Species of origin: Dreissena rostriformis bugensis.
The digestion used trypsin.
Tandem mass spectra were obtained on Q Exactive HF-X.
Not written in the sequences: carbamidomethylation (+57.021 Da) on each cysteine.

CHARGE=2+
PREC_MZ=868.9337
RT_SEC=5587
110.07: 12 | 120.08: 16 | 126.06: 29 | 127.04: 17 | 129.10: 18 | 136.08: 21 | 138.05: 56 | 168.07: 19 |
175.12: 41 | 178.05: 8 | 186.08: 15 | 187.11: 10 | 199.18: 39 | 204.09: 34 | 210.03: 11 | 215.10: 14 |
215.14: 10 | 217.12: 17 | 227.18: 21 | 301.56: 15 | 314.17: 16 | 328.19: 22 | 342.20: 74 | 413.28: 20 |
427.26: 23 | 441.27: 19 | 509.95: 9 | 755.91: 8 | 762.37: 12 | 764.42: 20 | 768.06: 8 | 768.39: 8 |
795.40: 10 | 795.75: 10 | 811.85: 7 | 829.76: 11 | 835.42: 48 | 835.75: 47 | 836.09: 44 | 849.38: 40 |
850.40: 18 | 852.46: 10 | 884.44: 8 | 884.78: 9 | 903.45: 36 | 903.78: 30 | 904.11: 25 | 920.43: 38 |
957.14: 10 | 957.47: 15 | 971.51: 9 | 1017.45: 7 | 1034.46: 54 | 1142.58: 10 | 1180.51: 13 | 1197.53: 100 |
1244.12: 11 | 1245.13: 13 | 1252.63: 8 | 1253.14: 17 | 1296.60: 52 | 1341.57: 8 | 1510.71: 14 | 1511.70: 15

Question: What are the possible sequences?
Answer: IIDVVYNASNNEMVR
Confidence: 0.99
Alternative assignments: none found

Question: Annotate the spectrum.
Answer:
136.08 → imm Y
175.12 → y1
199.18 → a2
227.18 → b2
314.17 → int DVV
328.19 → int IDV
342.20 → b3
413.28 → a4
427.26 → int IDVV
441.27 → b4
849.38 → y7
920.43 → y8
1034.46 → y9
1180.51 → y10-NH3
1197.53 → y10
1296.60 → y11
1510.71 → y13

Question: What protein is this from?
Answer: 40S ribosomal protein S8 (DPMN_156012, A0A9D4FUT1, Dreissena polymorpha), residues 41 to 55 (other genes whose proteins hold it: 1).

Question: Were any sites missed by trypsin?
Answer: No site was missed.

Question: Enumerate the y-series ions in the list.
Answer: y1, y7, y8, y9, y10, y11 and y13.

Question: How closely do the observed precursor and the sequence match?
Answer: Calc. m/z 868.9354, error -2.0 ppm.